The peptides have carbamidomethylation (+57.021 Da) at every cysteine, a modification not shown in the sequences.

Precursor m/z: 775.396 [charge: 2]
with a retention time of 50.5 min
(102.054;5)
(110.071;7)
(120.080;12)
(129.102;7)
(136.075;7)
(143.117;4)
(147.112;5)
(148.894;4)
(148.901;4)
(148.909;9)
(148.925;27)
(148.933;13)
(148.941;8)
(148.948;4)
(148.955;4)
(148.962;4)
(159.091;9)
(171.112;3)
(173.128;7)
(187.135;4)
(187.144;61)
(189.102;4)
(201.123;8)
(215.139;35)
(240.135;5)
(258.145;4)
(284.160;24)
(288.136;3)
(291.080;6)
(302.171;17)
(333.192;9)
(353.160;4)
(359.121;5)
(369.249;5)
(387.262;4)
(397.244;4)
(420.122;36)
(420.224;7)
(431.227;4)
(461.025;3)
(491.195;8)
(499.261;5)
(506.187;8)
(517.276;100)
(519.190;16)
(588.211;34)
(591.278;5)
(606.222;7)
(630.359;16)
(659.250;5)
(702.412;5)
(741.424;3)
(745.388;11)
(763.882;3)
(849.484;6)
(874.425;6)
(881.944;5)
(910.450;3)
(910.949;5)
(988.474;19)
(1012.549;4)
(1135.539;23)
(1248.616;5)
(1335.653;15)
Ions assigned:
immonium E	102.05
immonium F	120.08
y1-H2O	129.10
y1	147.11
immonium W	159.09
internal-LS-CO	173.13
a2	187.14
internal-LS	201.12
b2	215.14
b3-H2O	284.16
b3	302.17
y2	333.19
internal-NED	359.12
b4-H2O	397.24
y3	420.22
y4-H2O	499.26
internal-FNED	506.19
y4	517.28
y5	630.36
y6	745.39
y7	874.43
y8	988.47
y9	1135.54
y10	1248.62
y11	1335.65
Match: TLSLFNEDIPSWK (prob. 99%)
Elemental formula: C72H108N16O22
Intensity explained: 59%
Cleavages seen: 11 of 12
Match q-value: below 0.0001
Neutral mass: 1548.777 Da
Residues whose order the peaks leave open: T1-L2

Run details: Biological source: Prevotella intermedia ATCC 25611 = DSM 20706. Sample conditions: strain: ATCC 25611. Digestion was done with trypsin. MS instrument: Orbitrap Fusion Lumos.